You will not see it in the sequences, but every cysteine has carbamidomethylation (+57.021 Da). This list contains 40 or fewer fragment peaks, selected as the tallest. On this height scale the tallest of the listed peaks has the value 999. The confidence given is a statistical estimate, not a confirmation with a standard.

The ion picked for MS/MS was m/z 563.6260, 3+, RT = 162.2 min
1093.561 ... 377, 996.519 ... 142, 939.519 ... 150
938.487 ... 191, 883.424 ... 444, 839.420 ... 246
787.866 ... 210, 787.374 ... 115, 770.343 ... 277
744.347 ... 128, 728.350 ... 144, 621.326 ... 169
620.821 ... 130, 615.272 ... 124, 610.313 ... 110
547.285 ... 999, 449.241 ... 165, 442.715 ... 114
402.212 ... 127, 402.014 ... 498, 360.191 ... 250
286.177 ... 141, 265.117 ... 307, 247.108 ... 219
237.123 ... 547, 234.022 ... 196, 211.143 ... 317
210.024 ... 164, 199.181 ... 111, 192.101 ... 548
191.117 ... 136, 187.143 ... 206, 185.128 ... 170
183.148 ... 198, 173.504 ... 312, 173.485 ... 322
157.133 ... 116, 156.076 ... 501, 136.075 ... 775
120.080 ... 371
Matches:
1. YTIAFPLICAHFVH (99%)
Explained intensity: 64% | Protein's organism: Mus musculus | Specificity: one end was not made by the enzyme
What each peak is:
  120.080 immonium F
  136.075 immonium Y
  156.076 y1
  157.133 int. IA-CO
  183.148 int. PL-CO
  185.128 int. IA
  211.143 int. PL
  237.123 a2
  247.108 b2-H2O
  265.117 b2
  286.177 int. TIA
  360.191 b3-H2O
  402.212 y3
  449.241 b4
  547.285 y9++
  610.313 y5
  620.821 y10++
  621.326 y10++ iso1
  770.343 y6
  883.424 y7
  996.519 y8
  1093.561 y9

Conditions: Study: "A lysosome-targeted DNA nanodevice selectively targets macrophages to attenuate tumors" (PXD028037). Origin (species): Mus musculus. Protease for the digest: trypsin. Which instrument and fragmentation? Orbitrap Fusion Lumos and HCD.